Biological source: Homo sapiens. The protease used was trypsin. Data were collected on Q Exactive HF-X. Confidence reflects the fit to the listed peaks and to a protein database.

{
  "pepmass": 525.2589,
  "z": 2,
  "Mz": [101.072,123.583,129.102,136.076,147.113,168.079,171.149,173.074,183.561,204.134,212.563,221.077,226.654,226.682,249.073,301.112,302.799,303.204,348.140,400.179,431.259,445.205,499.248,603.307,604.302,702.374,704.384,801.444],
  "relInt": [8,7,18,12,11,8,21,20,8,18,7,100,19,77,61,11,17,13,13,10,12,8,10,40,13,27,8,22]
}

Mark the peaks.
147.113 y1 +K, 204.134 y2 +G, 303.204 y3 +V, 431.259 y5 +GA, 603.307 y7 +GD, 702.374 y8 +V, 801.444 y9 +V, 249.073 b2 +C[+45.9877]V, 348.140 b3 +V, 129.102 y1-H2O, 221.077 a2, 301.112 int GDGA

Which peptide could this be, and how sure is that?
C[+45.9877]VVVGDGAVGK, 99%

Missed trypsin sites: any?
The peptide contains none.